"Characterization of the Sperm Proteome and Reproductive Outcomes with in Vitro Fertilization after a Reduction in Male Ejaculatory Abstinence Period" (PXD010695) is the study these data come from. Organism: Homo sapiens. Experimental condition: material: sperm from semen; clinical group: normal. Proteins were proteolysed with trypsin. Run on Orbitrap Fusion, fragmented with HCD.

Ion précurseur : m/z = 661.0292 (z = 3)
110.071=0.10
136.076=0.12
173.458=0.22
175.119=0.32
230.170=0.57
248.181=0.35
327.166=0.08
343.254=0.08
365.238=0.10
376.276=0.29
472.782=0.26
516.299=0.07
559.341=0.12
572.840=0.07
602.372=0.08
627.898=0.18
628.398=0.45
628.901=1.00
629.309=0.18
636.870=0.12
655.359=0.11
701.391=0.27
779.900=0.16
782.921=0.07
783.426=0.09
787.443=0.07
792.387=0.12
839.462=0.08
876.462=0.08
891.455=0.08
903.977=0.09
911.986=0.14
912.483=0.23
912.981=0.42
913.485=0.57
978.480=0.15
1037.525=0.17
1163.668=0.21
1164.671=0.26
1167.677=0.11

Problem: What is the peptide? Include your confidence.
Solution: [TMT6plex]-NK[TMT6plex]QDSLQEYLER
Confidence: almost certain, 99%

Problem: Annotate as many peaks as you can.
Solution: y1 175.119 | y8 1037.525 | b4^2 472.782 | b5^2 516.299 | b6^2 572.840 | b7^2 636.870 | b8^2 701.391 | b9^2 782.921 | b10^2 839.462 | b11^2 903.977 | precursor-17^3 655.359 | Y immonium 136.076 | intact tag 230.170 | b9^2+i 783.426